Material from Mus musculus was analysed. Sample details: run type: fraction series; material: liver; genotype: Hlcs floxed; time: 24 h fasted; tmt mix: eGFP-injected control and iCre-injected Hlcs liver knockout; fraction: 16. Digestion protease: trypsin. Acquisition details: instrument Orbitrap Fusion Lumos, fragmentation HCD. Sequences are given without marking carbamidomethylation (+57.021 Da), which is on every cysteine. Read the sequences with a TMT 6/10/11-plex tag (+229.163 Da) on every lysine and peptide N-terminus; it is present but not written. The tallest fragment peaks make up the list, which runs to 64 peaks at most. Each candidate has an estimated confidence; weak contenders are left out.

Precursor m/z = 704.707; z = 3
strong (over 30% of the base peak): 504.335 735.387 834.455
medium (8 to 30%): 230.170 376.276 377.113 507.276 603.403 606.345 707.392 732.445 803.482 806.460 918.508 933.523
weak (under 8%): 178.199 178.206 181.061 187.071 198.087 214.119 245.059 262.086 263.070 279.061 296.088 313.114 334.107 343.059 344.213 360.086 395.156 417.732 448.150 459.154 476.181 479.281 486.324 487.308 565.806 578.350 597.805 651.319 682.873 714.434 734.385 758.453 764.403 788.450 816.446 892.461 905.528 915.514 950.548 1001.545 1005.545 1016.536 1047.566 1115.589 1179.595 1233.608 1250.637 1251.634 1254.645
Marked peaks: 187.07 is DA internal | 214.12 is VN internal | 230.17 is intact tag | 262.09 is NM[+15.9949] internal | 263.07 is M[+15.9949]D internal | 334.11 is M[+15.9949]DA internal | 344.21 is b2 | 376.28 is y1 | 377.11 is NM[+15.9949]D internal | 448.15 is NM[+15.9949]DA internal | 476.18 is VNM[+15.9949]D internal | 479.28 is a3 | 486.32 is y2-H2O | 487.31 is y2-NH3 | 504.34 is y2 | 507.28 is b3 | 578.35 is a4 | 603.40 is y3 | 606.35 is b4 | 707.39 is a5 | 714.43 is y4-H2O | 732.45 is y4 | 735.39 is b5 | 803.48 is y5 | 806.46 is a6 | 816.45 is b6-H2O | 834.46 is b6 | 905.53 is a7 | 915.51 is b7-H2O | 918.51 is y6 | 933.52 is b7 | 1001.55 is y7-CH4SO | 1047.57 is b8 | 1115.59 is y8-CH4SO | 1179.60 is y8
Best candidate: GGYVEVVNM[+15.9949]DAEVQK (prob. 99%)
Chemical formula: C86[13C]8H152N20[15N]2O30S | Share of listed intensity explained: 85% | Bond coverage: 13 of 14 | From protein: Alanine aminotransferase 1 (Gpt, Q8QZR5) | Position in protein: 324-338 | Organism: Mus musculus | Precursor neutral mass: 2111.099 Da | Residues the ladder does not order: G1-G2
Likely co-fragmented peptide: YEELQITAGR (2+), giving 651.32 is b3 | 758.45 is y7 | 764.40 is b4 | 892.46 is b5 | 1005.55 is b6 | 1016.54 is y9